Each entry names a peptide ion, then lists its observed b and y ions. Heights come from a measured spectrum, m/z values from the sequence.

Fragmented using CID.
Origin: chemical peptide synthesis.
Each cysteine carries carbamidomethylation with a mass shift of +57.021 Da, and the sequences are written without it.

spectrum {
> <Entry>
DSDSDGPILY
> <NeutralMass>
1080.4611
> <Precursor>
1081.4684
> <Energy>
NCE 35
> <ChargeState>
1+
m/z	intensity	label
318.093	1	b3
405.125	1	b4
408.249	1	y3
505.302	8	y4
520.152	1	b5
562.324	8	y5
577.174	1	b6
674.226	1	b7
677.350	3	y6
764.383	3	y7
787.310	38	b8
879.409	2	y8
900.395	100	b9
966.441	3	y9
}

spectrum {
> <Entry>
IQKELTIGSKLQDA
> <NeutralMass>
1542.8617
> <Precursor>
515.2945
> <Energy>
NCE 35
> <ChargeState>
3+
m/z	intensity	label
205.082	9	y2
242.150	11	b2
250.147	1	b4²⁺
306.689	1	b5²⁺
331.179	2	y6²⁺
333.140	2	y3
357.213	10	b6²⁺
359.690	6	y7²⁺
370.245	3	b3
413.755	36	b7²⁺
416.232	25	y8²⁺
442.266	6	b8²⁺
446.225	5	y4
466.756	8	y9²⁺
485.782	48	b9²⁺
499.287	7	b4
523.298	1	y10²⁺
549.830	5	b10²⁺
574.320	7	y5
606.372	8	b11²⁺
612.372	8	b5
651.867	60	y12²⁺
661.352	32	y6
670.401	35	b12²⁺
713.419	29	b6
715.896	20	y13²⁺
718.373	100	y7
727.914	25	b13²⁺
826.503	8	b7
831.457	13	y8
883.525	1	b8
932.505	1	y9
970.557	1	b9
1045.589	1	y10
1098.652	1	b10
1174.631	1	y11
1211.736	1	b11
}

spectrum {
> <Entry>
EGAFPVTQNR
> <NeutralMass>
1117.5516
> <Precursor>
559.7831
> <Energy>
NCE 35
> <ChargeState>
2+
m/z	intensity	label
175.119	1	y1
187.071	1	b2
258.108	8	b3
289.162	3	y2
309.172	1	y5²⁺
357.698	24	y6²⁺
405.177	11	b4
417.220	5	y3
431.233	16	y7²⁺
466.751	1	y8²⁺
495.262	1	y9²⁺
502.230	1	b5
518.268	20	y4
601.298	3	b6
617.337	4	y5
702.346	1	b7
714.389	100	y6
830.404	1	b8
861.458	9	y7
932.495	1	y8
944.447	1	b9
989.516	1	y9
}

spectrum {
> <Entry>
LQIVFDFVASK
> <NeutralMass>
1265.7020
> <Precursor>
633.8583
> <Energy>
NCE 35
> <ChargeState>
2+
m/z	intensity	label
234.145	2	y2
242.150	32	b2
276.163	1	y5²⁺
305.182	5	y3
355.234	21	b3
404.250	4	y4
407.211	1	y7²⁺
454.302	12	b4
456.745	2	y8²⁺
513.287	4	y9²⁺
551.319	9	y5
577.316	8	y10²⁺
601.371	15	b5
666.346	10	y6
716.398	5	b6
813.414	41	y7
863.466	3	b7
912.483	56	y8
962.535	6	b8
1025.567	100	y9
1033.572	3	b9
1120.604	3	b10
1153.625	1	y10
}

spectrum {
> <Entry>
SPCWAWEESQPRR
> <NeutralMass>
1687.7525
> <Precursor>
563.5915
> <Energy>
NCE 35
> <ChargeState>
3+
m/z	intensity	label
166.114	1	y2²⁺
175.119	1	y1
185.092	3	b2
214.640	1	y3²⁺
278.669	1	y4²⁺
322.185	6	y5²⁺
331.220	1	y2
345.123	4	b3
386.707	10	y6²⁺
428.273	2	y3
451.228	7	y7²⁺
531.202	6	b4
544.268	39	y8²⁺
579.786	75	y9²⁺
602.239	3	b5
643.363	1	y5
672.826	100	y10²⁺
752.841	97	y11²⁺
757.828	2	b12²⁺
772.406	1	y6
788.318	1	b6
801.368	5	y12²⁺
901.449	1	y7
917.361	2	b7
1046.404	1	b8
1087.528	1	y8
1261.494	1	b10
}

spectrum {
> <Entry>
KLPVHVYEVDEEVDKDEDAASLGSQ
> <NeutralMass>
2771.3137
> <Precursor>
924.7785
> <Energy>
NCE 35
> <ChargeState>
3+
m/z	intensity	label
291.130	4	y3
339.239	1	b3
404.214	5	y4
438.307	1	b4
483.774	1	b8²⁺
491.246	14	y5
533.308	1	b9²⁺
562.283	5	y6
575.366	1	b5
590.822	2	b10²⁺
618.273	1	y12²⁺
633.320	3	y7
655.343	1	b11²⁺
667.807	1	y13²⁺
674.435	1	b6
719.864	3	b12²⁺
732.328	1	y14²⁺
748.347	2	y8
769.398	9	b13²⁺
826.912	6	b14²⁺
837.498	1	b7
877.390	2	y9
890.959	5	b15²⁺
903.897	1	y17²⁺
948.473	5	b16²⁺
966.541	1	b8
968.419	1	y18²⁺
992.417	1	y10
1012.994	14	b17²⁺
1049.950	1	y19²⁺
1065.609	1	b9
1070.508	17	b18²⁺
1099.485	1	y20²⁺
1106.026	27	b19²⁺
1120.512	2	y11
1141.545	100	b20²⁺
1168.014	2	y21²⁺
1180.636	2	b10
1185.061	37	b21²⁺
1217.548	1	y22²⁺
1235.539	4	y12
1241.603	83	b22²⁺
1266.075	3	y23²⁺
1270.114	27	b23²⁺
1309.679	1	b11
1313.630	29	b24²⁺
1322.617	1	y24²⁺
1334.607	1	y13
1438.721	1	b12
1463.650	1	y14
1537.790	1	b13
1592.692	1	y15
1652.817	1	b14
1707.719	1	y16
1780.912	1	b15
}

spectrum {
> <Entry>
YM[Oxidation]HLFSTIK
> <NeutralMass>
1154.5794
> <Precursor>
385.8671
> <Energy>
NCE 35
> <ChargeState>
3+
m/z	intensity	label
130.602	7	y2²⁺
147.113	20	y1
181.126	1	y3²⁺
224.586	9	b3²⁺
224.642	9	y4²⁺
260.197	6	y2
281.128	4	b4²⁺
298.176	8	y5²⁺
311.106	3	b2
354.662	28	b5²⁺
354.718	28	y6²⁺
361.245	13	y3
398.178	3	b6²⁺
423.248	13	y7²⁺
448.165	100	b3
448.277	100	y4
496.765	95	y8²⁺
505.244	3	b8²⁺
561.249	11	b4
595.345	28	y5
708.317	6	b5
708.429	6	y6
795.349	1	b6
845.488	1	y7
896.397	4	b7
}

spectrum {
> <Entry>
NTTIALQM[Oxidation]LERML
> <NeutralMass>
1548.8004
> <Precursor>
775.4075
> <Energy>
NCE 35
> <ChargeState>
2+
m/z	intensity	label
263.142	4	y2
317.146	1	b3
419.243	9	y3
430.230	1	b4
501.267	2	b5
525.278	1	y8²⁺
548.286	5	y4
614.351	3	b6
617.338	2	y10²⁺
644.340	100	b11²⁺
661.370	4	y5
667.862	3	y11²⁺
709.860	22	b12²⁺
718.386	5	y12²⁺
742.409	7	b7
808.406	3	y6
889.445	2	b8
936.464	5	y7
1002.529	4	b9
1049.548	5	y8
1120.585	6	y9
1131.571	7	b10
1233.669	2	y10
1287.673	13	b11
1334.717	1	y11
1418.713	1	b12
1435.765	1	y12
}

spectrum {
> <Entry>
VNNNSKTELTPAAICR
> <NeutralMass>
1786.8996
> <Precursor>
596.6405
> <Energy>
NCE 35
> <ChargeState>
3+
m/z	intensity	label
175.119	1	y1
214.119	2	b2
224.620	1	y3²⁺
260.139	1	y4²⁺
328.162	1	b3
329.169	1	b6²⁺
335.150	3	y2
344.184	100	y6²⁺
379.693	1	b7²⁺
394.708	11	y7²⁺
442.204	3	b4
444.215	2	b8²⁺
448.234	8	y3
451.250	4	y8²⁺
500.757	10	b9²⁺
519.271	19	y4
529.237	6	b5
551.280	33	b10²⁺
566.295	3	y10²⁺
590.308	38	y5
630.342	1	y11²⁺
635.325	4	b12²⁺
657.331	2	b6
670.844	6	b13²⁺
687.361	77	y6
727.386	5	b14²⁺
730.880	4	y13²⁺
758.379	2	b7
787.901	17	y14²⁺
788.408	17	y7
807.401	2	b15²⁺
844.923	2	y15²⁺
887.422	2	b8
901.492	2	y8
1000.506	5	b9
1030.535	1	y9
1101.553	26	b10
}